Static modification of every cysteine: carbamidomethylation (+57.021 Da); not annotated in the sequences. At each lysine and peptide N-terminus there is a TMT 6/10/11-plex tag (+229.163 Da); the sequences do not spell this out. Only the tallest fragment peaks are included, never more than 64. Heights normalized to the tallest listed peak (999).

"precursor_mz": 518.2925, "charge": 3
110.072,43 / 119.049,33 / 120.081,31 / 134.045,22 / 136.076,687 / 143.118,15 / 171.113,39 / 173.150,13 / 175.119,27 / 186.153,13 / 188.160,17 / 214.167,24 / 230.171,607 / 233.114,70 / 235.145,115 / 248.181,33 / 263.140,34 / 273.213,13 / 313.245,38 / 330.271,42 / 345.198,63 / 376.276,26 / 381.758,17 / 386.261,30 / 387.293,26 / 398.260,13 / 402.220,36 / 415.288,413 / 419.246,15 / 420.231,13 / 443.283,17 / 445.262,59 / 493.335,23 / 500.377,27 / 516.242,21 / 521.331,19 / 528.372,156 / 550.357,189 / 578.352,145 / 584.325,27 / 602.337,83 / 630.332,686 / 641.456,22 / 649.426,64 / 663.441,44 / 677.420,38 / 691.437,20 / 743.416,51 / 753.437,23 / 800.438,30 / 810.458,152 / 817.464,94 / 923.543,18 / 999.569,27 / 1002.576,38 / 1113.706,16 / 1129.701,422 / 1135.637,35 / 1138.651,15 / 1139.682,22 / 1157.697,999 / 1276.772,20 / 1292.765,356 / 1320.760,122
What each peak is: 134.045 (y1+ +D) | 233.114 (y2+ +V) | 753.437 (y4+ +KY) | 810.458 (y5+ +G) | 923.543 (y6+ +L) | 345.198 (b1+ +D) | 402.220 (b2+ +G) | 630.332 (b4+ +DI) | 743.416 (b5+ +L) | 800.438 (b6+ +G) | 1157.697 (b7+ +K) | 1320.760 (b8+ +Y) | 1139.682 (b7-H2O+) | 602.337 (a4+) | 1129.701 (a7+) | 1292.765 (a8+) | 143.118 (int(LG-CO)) | 171.113 (int(LG)) | 235.145 (int(YV-CO)) | 263.140 (int(YV)) | 387.293 (int(GK-CO)) | 415.288 (int(GK)) | 493.335 (int(KY-CO)) | 521.331 (int(KY)) | 528.372 (int(LGK)) | 578.352 (int(GKY)) | 641.456 (int(ILGK)) | 677.420 (int(GKYV)) | 691.437 (int(LGKY)) | 136.076 (Y immonium) | 230.171 (intact tag)
Sequence: DGDILGKYVD [99%]
Error: +0.4 ppm
Bond coverage: 8 of 9
Protein match: 10 kDa heat shock protein, mitochondrial (HSPE1, P61604)
Measured neutral mass: 1551.856 Da

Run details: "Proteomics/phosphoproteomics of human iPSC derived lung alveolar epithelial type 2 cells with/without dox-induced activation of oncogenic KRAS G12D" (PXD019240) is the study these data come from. The analysed material came from Homo sapiens. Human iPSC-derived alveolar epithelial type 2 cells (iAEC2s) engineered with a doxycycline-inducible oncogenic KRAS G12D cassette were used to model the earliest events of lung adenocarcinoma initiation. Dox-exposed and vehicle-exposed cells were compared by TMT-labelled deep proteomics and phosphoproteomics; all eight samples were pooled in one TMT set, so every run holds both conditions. Conditions of this sample: strain: iPSC line with NKX2-1 GFP and SFTPC tdTomato reporters; material: iPSC-derived alveolar epithelial type 2 cells; genotype: doxycycline-inducible KRAS G12D in AAVS1; extract: whole proteome; tmt mix: doxycycline vs vehicle. The proteins had been digested by trypsin. What were the spectra measured on? Q Exactive HF-X. Note that fragments of known charge are reported as if singly charged.